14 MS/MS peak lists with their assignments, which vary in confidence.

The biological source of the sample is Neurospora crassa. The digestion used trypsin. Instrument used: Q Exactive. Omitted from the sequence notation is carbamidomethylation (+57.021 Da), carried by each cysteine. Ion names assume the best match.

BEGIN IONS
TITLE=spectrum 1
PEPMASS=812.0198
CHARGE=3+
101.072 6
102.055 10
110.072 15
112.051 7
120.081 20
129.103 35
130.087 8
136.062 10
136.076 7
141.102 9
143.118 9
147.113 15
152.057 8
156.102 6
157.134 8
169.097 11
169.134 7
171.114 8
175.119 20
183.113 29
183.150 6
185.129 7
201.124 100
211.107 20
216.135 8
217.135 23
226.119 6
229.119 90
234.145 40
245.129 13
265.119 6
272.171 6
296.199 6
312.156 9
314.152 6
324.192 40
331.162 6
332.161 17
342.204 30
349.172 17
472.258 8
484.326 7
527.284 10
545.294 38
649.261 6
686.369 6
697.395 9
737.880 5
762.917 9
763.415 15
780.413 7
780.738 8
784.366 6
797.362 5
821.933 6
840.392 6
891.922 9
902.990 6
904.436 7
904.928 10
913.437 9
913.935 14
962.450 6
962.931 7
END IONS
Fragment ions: y1 = 147.113, y2 = 234.145, y3 = 349.172, y5 = 545.294, b2 = 229.119, b3 = 342.204, y1-H2O = 129.103, y1-NH3 = 130.087, y2-H2O = 216.135, y3-H2O = 331.162, y5-H2O = 527.284, b2-H2O = 211.107, b3-H2O = 324.192, a1 = 102.055, a2 = 201.124, AP-CO internal = 141.102, LA-CO internal = 157.134, AP internal = 169.097, LA internal = 185.129, PF-CO internal = 217.135, PF internal = 245.129, PVD internal = 312.156, PFS-H2O internal = 314.152, PFS internal = 332.161, imm. H = 110.072, imm. F = 120.081
Proposed peptide: EVLAPFSMSHT[Phospho]NGRTT[Phospho]PVDSK [less likely, 20%]; EVLAPFSMS[Phospho]HTNGRTT[Phospho]PVDSK [less likely, 15%]; EVLAPFSMSHTNGRT[Phospho]T[Phospho]PVDSK [less likely, 10%]; EVLAPFS[Phospho]MS[Phospho]HTNGRTTPVDSK [less likely, 10%]
The peaks do not settle the modification site.
Precursor neutral mass: 2433.038 Da

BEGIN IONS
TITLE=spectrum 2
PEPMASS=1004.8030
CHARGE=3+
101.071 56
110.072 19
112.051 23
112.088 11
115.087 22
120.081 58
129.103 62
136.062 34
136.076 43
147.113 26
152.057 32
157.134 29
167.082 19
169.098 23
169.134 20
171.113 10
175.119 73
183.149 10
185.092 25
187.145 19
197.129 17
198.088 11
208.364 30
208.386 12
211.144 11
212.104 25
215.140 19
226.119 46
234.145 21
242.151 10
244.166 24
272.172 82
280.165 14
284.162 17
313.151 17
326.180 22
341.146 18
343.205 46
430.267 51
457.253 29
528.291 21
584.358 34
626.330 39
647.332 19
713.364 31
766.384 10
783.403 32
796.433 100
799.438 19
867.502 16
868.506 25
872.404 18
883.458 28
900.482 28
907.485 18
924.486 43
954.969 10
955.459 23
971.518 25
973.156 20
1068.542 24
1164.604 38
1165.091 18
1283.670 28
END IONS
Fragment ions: y1 = 175.119, y3 = 343.205, y5 = 584.358, y7 = 796.433, y8 = 924.486, b2 = 215.140, y3-NH3 = 326.180, b2-H2O = 197.129, b3-H3PO4 = 284.162, b8-H3PO4 = 783.403, a2 = 187.145, QPD internal = 341.146, imm. Q = 101.071, imm. R-NH3 = 112.088, imm. Y = 136.076
Proposed peptide: TLS[Phospho]QGSNLPNMYTLGM[Oxidation]NGIQPDQLPAR [about even, 55%]; TLS[Phospho]QGSNLPNM[Oxidation]YTLGMNGIQPDQLPAR [less likely, 15%]; TLSQGS[Phospho]NLPNM[Oxidation]YTLGMNGIQPDQLPAR [less likely, 10%]; T[Phospho]LSQGSNLPNM[Oxidation]YTLGMNGIQPDQLPAR [less likely, 5%]
The peaks do not settle the modification site.
Precursor neutral mass: 3011.387 Da

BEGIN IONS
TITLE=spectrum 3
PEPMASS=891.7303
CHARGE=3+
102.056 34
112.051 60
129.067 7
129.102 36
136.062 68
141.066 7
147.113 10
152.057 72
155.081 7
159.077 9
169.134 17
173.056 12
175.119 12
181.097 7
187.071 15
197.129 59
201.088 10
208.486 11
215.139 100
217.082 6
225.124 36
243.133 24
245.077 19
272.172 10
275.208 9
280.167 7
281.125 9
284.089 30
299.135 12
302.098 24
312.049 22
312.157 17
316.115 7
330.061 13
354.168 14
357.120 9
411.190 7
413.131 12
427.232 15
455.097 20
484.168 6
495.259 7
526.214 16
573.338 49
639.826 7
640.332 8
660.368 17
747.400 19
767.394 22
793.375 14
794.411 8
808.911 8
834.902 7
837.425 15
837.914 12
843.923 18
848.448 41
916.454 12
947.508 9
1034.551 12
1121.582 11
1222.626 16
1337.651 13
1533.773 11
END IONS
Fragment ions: y1 = 147.113, y2 = 275.208, y5 = 573.338, y6 = 660.368, y7 = 747.400, y8 = 848.448, y9 = 947.508, y10 = 1034.551, y11 = 1121.582, y12 = 1222.626, y13 = 1337.651, y15 = 1533.773, y15++ = 767.394, b2 = 243.133, y1-H2O = 129.102, y16-H3PO4++ = 808.911, y17-H3PO4++ = 837.425, y19-H3PO4++ = 916.454, b2-H2O = 225.124, b3-H2O = 354.168, b4-H2O = 411.190, b5-H2O = 526.214, a1 = 102.056, a2 = 215.139, AG internal = 129.067, GT-H2O internal = 141.066, GT internal = 159.077, PV-CO internal = 169.134, GD internal = 173.056, EG internal = 187.071, PV internal = 197.129, EA internal = 201.088, DT internal = 217.082, DE internal = 245.077, PSN-H2O internal = 281.125, EGD-H2O internal = 284.089, PSN internal = 299.135, EGD internal = 302.098, PVD internal = 312.157, DEA internal = 316.115, PSNK internal = 427.232
Proposed peptide: ELEGDEAGTGT[Phospho]PVDTSSVTSSPSNKK [almost certain, 99%]
Modified residues: phosphorylation on T11
Formula: C105H174N29O50P
Precursor neutral mass: 2672.169 Da

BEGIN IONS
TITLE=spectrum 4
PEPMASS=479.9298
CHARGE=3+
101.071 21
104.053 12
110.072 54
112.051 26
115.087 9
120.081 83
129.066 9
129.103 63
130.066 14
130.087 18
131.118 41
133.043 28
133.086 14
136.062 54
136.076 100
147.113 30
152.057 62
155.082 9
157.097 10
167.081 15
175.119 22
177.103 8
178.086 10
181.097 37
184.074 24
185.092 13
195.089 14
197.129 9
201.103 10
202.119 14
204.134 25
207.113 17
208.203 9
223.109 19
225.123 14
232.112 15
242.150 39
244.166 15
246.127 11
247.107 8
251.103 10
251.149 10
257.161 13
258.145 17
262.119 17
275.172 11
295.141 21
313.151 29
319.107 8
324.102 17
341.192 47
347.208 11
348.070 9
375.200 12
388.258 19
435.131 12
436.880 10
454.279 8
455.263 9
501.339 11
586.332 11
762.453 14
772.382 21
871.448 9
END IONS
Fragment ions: y1 = 147.113, y2 = 275.172, y3 = 388.258, y4 = 501.339, y7 = 762.453, b2 = 251.103, y1-H2O = 129.103, y1-NH3 = 130.087, y2-H2O = 257.161, y2-NH3 = 258.145, a2 = 223.109, GGF internal = 262.119, PSQ-H2O internal = 295.141, PSQ internal = 313.151, imm. Q = 101.071, imm. F = 120.081, imm. Y = 136.076
Proposed peptide: YSPSQIGGFILQK [almost certain, 99%]
Modified residues: none
Formula: C67H104N16O19
Precursor neutral mass: 1436.768 Da

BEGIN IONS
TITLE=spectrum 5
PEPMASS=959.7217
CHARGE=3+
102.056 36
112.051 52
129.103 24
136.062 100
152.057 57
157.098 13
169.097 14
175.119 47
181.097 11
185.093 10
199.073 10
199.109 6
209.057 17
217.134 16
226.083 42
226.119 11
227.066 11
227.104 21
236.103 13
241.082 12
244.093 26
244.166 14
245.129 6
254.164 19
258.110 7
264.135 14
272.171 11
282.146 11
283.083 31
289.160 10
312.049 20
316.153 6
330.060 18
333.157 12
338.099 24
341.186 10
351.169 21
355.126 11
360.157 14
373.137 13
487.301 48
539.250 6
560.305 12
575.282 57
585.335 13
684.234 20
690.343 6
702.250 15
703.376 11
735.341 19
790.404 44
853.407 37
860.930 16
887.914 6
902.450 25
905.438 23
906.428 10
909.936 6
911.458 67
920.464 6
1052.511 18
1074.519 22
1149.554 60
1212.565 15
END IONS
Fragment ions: y1 = 175.119, y4 = 487.301, y6 = 703.376, y7 = 790.404, y8 = 905.438, y9 = 1052.511, y10 = 1149.554, y10++ = 575.282, y16++ = 853.407, b2 = 244.093, b3 = 373.137, y17-H3PO4++ = 887.914, b2-H2O = 226.083, b2-NH3 = 227.066, b3-H2O = 355.126, a1 = 102.056, PPS-H2O internal = 264.135, PPS internal = 282.146, PFD internal = 360.157
Proposed peptide: ENEPPSS[Phospho]PSS[Phospho]PPSSSTPFDSSEPSKR [about even, 50%]; ENEPPS[Phospho]SPSS[Phospho]PPSSSTPFDSSEPSKR [less likely, 20%]; ENEPPSSPS[Phospho]S[Phospho]PPSSSTPFDSSEPSKR [less likely, 5%]
The peaks do not settle the modification site.
Precursor neutral mass: 2876.143 Da

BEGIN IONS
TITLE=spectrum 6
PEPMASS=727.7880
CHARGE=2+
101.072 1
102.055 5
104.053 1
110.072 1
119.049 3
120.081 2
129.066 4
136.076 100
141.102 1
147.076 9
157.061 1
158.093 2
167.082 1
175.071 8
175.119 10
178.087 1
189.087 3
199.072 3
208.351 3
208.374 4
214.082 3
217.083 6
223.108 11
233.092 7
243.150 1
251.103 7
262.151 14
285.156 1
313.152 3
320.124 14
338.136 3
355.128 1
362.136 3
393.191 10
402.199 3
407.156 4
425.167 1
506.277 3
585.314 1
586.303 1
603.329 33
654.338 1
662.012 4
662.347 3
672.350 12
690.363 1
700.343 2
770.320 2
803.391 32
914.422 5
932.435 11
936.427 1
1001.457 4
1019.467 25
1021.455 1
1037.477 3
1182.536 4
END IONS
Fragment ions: y1 = 175.119, y2 = 262.151, y3 = 393.191, y4 = 506.277, y5 = 603.329, y6 = 770.320, b2 = 175.071, b3 = 338.136, b4 = 425.167, y1-NH3 = 158.093, y5-H2O = 585.314, y5-NH3 = 586.303, y6-H3PO4 = 672.350, y7-H3PO4 = 803.391, y7-H3PO4++ = 402.199, y8-H3PO4 = 932.435, y9-H3PO4 = 1019.467, y10-H3PO4 = 1182.536, b2-H2O = 157.061, b3-H2O = 320.124, b4-H2O = 407.156, a2 = 147.076, SE-CO internal = 189.087, SE-H2O internal = 199.072, SE internal = 217.083, SY-CO internal = 223.108, SY-H2O internal = 233.092, SY internal = 251.103, imm. E = 102.055, imm. M = 104.053, imm. Y = 136.076
Proposed peptide: SSYSEMS[Phospho]PLMSR [almost certain, 99%]
Modified residues: phosphorylation on S7
Formula: C56H92N15O24PS2
Precursor neutral mass: 1453.561 Da

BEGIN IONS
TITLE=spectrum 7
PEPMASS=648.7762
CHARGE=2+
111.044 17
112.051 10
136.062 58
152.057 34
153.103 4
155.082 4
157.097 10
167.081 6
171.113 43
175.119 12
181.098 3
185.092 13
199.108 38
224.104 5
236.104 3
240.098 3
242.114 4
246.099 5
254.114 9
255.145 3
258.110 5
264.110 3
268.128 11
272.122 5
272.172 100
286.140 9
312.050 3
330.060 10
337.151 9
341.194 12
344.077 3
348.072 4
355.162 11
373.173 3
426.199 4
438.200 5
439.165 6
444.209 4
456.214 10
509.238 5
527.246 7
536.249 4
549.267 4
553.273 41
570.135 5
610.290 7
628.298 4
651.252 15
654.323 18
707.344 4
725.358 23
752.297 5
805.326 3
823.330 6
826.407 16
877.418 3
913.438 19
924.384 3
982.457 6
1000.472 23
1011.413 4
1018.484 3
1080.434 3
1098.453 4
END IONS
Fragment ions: y1 = 175.119, y2 = 272.172, y3 = 439.165, y5 = 651.252, y6 = 752.297, y7 = 823.330, y8 = 924.384, y9 = 1011.413, y10 = 1098.453, b2 = 199.108, b3 = 286.140, b4 = 373.173, y2-NH3 = 255.145, y3-H3PO4 = 341.194, y5-H3PO4 = 553.273, y6-H3PO4 = 654.323, y7-H2O = 805.326, y8-H3PO4 = 826.407, y9-H3PO4 = 913.438, y10-H3PO4 = 1000.472, y10-H2O = 1080.434, y11-H3PO4++ = 549.267, b2-H2O = 181.098, b3-H2O = 268.128, b4-H2O = 355.162, b5-H2O = 456.214, b6-H2O = 527.246, b7-H2O = 628.298, a2 = 171.113, PS-CO internal = 157.097, PS-H2O internal = 167.081, PS internal = 185.092, PSS-H2O internal = 254.114, PSS internal = 272.122, PSSTA internal = 444.209
Proposed peptide: TPSSTATPDS[Phospho]PR [almost certain, 99%]
Modified residues: phosphorylation on S10
Formula: C49H82N15O24P
Precursor neutral mass: 1295.538 Da

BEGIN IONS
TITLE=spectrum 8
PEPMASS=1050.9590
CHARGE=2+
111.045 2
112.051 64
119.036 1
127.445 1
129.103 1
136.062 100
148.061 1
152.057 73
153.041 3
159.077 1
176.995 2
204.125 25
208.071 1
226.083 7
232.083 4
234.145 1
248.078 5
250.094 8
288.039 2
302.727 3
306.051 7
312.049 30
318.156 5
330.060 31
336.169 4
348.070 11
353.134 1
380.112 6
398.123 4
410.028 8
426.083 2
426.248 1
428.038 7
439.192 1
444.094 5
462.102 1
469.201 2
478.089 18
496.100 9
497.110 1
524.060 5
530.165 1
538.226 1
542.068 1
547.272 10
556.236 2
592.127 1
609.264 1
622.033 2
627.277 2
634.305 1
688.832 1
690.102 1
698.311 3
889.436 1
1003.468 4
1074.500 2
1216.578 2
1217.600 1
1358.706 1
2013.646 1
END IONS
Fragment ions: y2 = 234.145, y5 = 547.272, y6 = 634.305, y9 = 889.436, y11 = 1003.468, y12 = 1074.500, y14 = 1216.578, b2 = 159.077, y1-H2O = 129.103
Proposed peptide: ASSTTGS[Phospho]AAAAAAGGGPTSPSESK [less likely, 30%]; ASSTT[Phospho]GSAAAAAAGGGPTSPSESK [less likely, 20%]; ASST[Phospho]TGSAAAAAAGGGPTSPSESK [less likely, 20%]; ASS[Phospho]TTGSAAAAAAGGGPTSPSESK [less likely, 15%]
The peaks do not settle the modification site.
Precursor neutral mass: 2099.903 Da

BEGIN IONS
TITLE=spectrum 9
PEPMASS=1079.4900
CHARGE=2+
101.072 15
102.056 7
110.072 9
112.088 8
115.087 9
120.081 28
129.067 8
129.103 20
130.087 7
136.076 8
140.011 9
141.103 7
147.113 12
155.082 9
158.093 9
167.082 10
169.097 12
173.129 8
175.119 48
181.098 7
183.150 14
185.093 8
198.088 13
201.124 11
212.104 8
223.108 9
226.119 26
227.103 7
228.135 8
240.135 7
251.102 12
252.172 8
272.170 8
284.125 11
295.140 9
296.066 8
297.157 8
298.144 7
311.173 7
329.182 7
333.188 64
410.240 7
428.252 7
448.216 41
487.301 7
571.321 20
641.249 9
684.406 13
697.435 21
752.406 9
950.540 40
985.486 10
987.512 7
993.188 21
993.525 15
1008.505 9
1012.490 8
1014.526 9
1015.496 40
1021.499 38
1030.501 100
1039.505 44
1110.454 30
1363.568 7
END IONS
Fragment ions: y1 = 175.119, y3 = 333.188, y4 = 448.216, y10 = 1110.454, b2 = 201.124, b4 = 329.182, b5 = 428.252, b7 = 697.435, y1-NH3 = 158.093, y13-H3PO4 = 1363.568, b4-H2O = 311.173, b5-H2O = 410.240, b10-H3PO4 = 950.540, a2 = 173.129, p-H3PO4++ = 1030.501, AGV internal = 228.135, imm. R-NH3 = 112.088
Proposed peptide: SLAGVLRPSS[Phospho]PTSMMDDSAR [more likely than not, 75%]; SLAGVLRPS[Phospho]SPTSMMDDSAR [less likely, 15%]
The peaks do not settle the modification site.
Precursor neutral mass: 2156.965 Da

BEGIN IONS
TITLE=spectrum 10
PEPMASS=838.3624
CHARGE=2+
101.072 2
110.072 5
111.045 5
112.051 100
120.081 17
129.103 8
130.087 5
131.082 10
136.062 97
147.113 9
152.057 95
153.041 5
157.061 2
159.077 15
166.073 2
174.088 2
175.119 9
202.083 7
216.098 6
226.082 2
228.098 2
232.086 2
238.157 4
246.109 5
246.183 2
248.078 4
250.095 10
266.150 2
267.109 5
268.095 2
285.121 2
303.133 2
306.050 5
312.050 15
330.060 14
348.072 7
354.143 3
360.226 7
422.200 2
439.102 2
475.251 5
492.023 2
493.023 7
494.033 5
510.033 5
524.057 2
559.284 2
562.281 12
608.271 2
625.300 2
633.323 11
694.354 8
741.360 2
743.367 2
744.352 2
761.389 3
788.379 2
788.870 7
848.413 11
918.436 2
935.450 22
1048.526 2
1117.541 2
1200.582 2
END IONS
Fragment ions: y1 = 147.113, y2 = 246.183, y3 = 360.226, y4 = 475.251, y5 = 562.281, y6 = 633.323, y7 = 761.389, y8 = 848.413, y9 = 935.450, y10 = 1048.526, y11++ = 608.271, b2 = 159.077, b3 = 246.109, y1-H2O = 129.103, y1-NH3 = 130.087, y7-H2O = 743.367, y7-NH3 = 744.352, y11-H3PO4 = 1117.541, y11-H3PO4++ = 559.284, b3-H2O = 228.098, a2 = 131.082, SNT-H2O internal = 285.121, SNT internal = 303.133, imm. Q = 101.072
Proposed peptide: SASNTS[Phospho]LSSQASDNVK [highly likely, 90%]; SASNT[Phospho]SLSSQASDNVK [less likely, 10%]
The peaks do not settle the modification site.
Modified residues: phosphorylation on S6
Formula: C62H107N20O32P
Precursor neutral mass: 1674.710 Da

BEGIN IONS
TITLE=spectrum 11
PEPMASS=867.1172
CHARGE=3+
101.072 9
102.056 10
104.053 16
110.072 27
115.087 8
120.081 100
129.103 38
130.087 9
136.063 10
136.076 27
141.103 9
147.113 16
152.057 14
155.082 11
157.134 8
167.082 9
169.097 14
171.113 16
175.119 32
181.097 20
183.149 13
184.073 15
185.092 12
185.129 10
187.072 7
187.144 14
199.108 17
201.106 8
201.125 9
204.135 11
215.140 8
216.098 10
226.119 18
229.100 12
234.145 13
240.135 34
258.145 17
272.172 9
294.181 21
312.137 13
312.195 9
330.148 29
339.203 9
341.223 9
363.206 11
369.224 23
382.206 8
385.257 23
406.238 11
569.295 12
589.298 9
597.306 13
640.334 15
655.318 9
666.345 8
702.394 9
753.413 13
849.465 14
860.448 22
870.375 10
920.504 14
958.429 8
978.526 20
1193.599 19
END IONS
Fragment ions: y1 = 147.113, y2 = 234.145, y5 = 569.295, y6 = 640.334, y7 = 753.413, y9 = 978.526, b3 = 258.145, y1-H2O = 129.103, y1-NH3 = 130.087, b3-H2O = 240.135, imm. Q = 101.072, imm. Y = 136.076
Proposed peptide: GSIINTASVVALVGSAT[Phospho]PQLAYTASK [about even, 55%]; GSIINTASVVALVGS[Phospho]ATPQLAYTASK [less likely, 15%]; GSIINTAS[Phospho]VVALVGSATPQLAYTASK [less likely, 10%]; GSIINT[Phospho]ASVVALVGSATPQLAYTASK [less likely, 5%]
The peaks do not settle the modification site.
Precursor neutral mass: 2598.330 Da

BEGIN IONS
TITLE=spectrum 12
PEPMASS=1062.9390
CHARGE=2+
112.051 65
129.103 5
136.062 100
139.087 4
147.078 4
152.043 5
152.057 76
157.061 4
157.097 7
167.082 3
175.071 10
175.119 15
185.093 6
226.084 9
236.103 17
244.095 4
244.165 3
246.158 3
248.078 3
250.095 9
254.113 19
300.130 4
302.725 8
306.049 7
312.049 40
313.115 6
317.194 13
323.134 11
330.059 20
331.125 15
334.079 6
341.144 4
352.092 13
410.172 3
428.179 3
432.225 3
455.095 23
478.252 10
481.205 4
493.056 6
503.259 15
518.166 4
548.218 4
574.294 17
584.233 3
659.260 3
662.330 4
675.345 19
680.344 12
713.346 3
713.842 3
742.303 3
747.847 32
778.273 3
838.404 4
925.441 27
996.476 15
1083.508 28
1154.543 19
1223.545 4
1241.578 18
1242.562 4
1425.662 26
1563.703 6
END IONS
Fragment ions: y1 = 175.119, y2 = 246.158, y3 = 317.194, y5 = 503.259, y6 = 574.294, y7 = 675.345, y8 = 838.404, y9 = 925.441, y10 = 996.476, y11 = 1083.508, y12 = 1154.543, y13 = 1241.578, y15 = 1425.662, b2 = 175.071, y16-H3PO4++ = 747.847, b2-H2O = 157.061, b3-H2O = 244.095, b4-H2O = 331.125, b5-H2O = 428.179, a2 = 147.078, PSS[Phospho]-H2O internal = 334.079, PSS[Phospho] internal = 352.092
Proposed peptide: SSSSPSS[Phospho]PSSASASYTAGEAAR [highly likely, 85%]; SSSS[Phospho]PSSPSSASASYTAGEAAR [less likely, 10%]
The peaks do not settle the modification site.
Modified residues: phosphorylation on S7
Formula: C81H130N25O40P
Precursor neutral mass: 2123.863 Da

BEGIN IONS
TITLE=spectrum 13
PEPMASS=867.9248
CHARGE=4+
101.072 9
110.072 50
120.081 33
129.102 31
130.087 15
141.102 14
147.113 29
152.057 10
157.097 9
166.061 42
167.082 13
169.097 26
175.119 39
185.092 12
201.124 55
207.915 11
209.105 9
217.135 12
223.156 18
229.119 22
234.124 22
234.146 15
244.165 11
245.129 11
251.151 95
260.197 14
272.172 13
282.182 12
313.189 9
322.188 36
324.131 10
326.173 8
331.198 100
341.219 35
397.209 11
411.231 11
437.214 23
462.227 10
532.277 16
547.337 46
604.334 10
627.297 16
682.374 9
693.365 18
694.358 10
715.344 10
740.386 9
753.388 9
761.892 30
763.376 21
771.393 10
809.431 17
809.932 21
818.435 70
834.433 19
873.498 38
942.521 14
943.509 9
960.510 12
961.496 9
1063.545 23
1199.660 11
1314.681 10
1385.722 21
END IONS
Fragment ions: y1 = 147.113, y2 = 234.146, y3 = 331.198, y6 = 604.334, y10 = 1063.545, y10++ = 532.277, b2 = 229.119, b3 = 326.173, b4 = 397.209, b7 = 740.386, y1-H2O = 129.102, y1-NH3 = 130.087, y3-H2O = 313.189, y3-H2O++ = 157.097, a2 = 201.124, LPA internal = 282.182, PALETD internal = 627.297, imm. Q = 101.072, imm. F = 120.081
Proposed peptide: DLPALETDLGS[Phospho]GAIDSSALISPTTPFSQSSVPSK [less likely, 30%]; DLPALETDLGSGAIDSSALIS[Phospho]PTTPFSQSSVPSK [less likely, 20%]; DLPALETDLGSGAIDS[Phospho]SALISPTTPFSQSSVPSK [less likely, 15%]; DLPALETDLGSGAIDSS[Phospho]ALISPTTPFSQSSVPSK [less likely, 15%]
The peaks do not settle the modification site.
Precursor neutral mass: 3467.670 Da

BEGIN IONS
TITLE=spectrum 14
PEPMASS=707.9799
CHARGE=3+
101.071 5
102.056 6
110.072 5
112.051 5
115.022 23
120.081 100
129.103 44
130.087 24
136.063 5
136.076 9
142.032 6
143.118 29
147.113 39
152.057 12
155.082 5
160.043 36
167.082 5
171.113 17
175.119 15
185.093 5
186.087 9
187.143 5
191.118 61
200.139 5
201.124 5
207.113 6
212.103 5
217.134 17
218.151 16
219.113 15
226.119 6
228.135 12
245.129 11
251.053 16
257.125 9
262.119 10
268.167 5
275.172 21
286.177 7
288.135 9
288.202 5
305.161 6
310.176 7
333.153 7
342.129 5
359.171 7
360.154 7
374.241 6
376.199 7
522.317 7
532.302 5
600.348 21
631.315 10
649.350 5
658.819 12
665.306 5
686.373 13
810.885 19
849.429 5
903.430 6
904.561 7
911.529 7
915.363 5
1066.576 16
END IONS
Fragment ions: y1 = 147.113, y2 = 218.151, y3 = 275.172, y4 = 374.241, y7 = 649.350, b2 = 219.113, b4 = 333.153, y1-H2O = 129.103, y1-NH3 = 130.087, y2-H2O = 200.139, y2-NH3 = 201.124, y13-H3PO4++ = 631.315, y16-H3PO4++ = 810.885, y19-H3PO4++ = 903.430, a2 = 191.118, a4 = 305.161, GGA internal = 186.087, PF-CO internal = 217.134, GAP internal = 226.119, VGA internal = 228.135, PF internal = 245.129, FGG internal = 262.119, SDR internal = 359.171, PFD internal = 360.154, imm. Q = 101.071, imm. F = 120.081
Proposed peptide: AFGGAPFDGSDRS[Phospho]QTSSVGAK [about even, 40%]; AFGGAPFDGS[Phospho]DRSQTSSVGAK [less likely, 35%]; AFGGAPFDGSDRSQTS[Phospho]SVGAK [less likely, 5%]; AFGGAPFDGSDRSQT[Phospho]SSVGAK [less likely, 5%]
The peaks do not settle the modification site.
Precursor neutral mass: 2120.918 Da